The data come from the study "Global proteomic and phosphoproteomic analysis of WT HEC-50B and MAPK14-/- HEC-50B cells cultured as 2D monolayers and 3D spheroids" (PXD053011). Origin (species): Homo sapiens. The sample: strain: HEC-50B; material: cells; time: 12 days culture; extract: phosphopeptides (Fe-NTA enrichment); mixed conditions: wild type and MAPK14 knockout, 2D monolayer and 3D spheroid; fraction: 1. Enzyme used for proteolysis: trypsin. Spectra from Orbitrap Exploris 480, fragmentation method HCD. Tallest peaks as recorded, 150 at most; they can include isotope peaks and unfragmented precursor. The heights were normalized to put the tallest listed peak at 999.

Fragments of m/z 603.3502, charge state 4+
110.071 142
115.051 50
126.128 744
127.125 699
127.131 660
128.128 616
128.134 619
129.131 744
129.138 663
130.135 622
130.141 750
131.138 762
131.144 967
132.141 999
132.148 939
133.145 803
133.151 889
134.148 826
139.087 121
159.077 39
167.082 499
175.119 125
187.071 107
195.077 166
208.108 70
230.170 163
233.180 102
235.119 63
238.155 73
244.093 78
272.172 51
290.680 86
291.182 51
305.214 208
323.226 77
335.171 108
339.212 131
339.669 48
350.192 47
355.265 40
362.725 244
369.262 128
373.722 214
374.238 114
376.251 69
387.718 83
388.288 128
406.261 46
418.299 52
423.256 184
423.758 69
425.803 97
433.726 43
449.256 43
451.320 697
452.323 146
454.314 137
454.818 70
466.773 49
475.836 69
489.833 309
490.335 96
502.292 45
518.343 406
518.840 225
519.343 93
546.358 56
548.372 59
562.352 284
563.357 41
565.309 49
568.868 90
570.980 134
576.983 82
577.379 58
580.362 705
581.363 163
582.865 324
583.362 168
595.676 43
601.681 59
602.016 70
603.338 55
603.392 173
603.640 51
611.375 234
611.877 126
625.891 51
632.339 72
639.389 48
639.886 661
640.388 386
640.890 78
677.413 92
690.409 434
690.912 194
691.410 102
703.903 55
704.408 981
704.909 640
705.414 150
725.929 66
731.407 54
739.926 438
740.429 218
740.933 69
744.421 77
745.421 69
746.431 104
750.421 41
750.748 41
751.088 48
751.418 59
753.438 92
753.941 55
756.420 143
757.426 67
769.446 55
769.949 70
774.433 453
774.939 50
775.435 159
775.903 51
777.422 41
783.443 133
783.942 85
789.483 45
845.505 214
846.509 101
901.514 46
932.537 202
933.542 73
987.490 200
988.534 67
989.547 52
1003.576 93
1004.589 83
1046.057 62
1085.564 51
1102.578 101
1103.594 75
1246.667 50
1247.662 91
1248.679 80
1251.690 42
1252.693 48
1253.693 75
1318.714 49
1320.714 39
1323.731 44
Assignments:
ion	m/z
tag reporter	132.141
b9++	704.408
tag reporter	131.144
tag reporter	132.148
tag reporter	133.151
tag reporter	134.148
tag reporter	133.145
tag reporter	131.138
tag reporter	130.141
tag reporter	126.128
tag reporter	129.131
y2	580.362
tag reporter	127.125
y1	451.320
tag reporter	129.138
b8++	639.886
tag reporter	127.131
b9++ isotope	704.909
tag reporter	130.135
tag reporter	128.134
tag reporter	128.128
internal-S(-h2o)P	167.082
b11-H2O++	774.433
b10++	739.926
b5++	518.343
b8++ isotope	640.388
b6++	582.865
b4++	489.833
y2-H2O	562.352
b7++	611.375
b5++ isotope	518.840
b10++ isotope	740.429
y4++	373.722
y5	845.505
whole tag	305.214
y6	932.537
y5++	423.256
b6++ isotope	583.362
y2 isotope	581.363
b9++ 2nd isotope	705.414
y1 isotope	452.323
b3++	454.314
b11++	783.443
y3++	339.212
b1++	369.262
b7++ isotope	611.877
internal-S(-h2o)P-CO	139.087
internal-GE	187.071
y4	746.431
y5 isotope	846.509
b2++	425.803
b4++ isotope	490.335
y7	1003.576
b5++ 2nd isotope	519.343
y3	677.413
b11++ isotope	783.942
b8++ 2nd isotope	640.890
internal-GEG	244.093
y6 isotope	933.542
b3++ isotope	454.818
b10++ 2nd isotope	740.933
y5++ isotope	423.758
b10-NH3++	731.407
b11-H2O++ isotope	774.939
y10	1246.667
internal-GG	115.051
y6++	466.773
y7++	502.292
y2-H2O isotope	563.357
internal-AS	159.077
Possible identities:
- (tmtpro)-K(tmtpro)LGAGEGGEASVS(-h2o)PEK(tmtpro) (0.90)
Formula: C87[13C]21H179N21[15N]6O33
Explained intensity: 78%
Bond coverage: 15 of 15
Taxon: Homo sapiens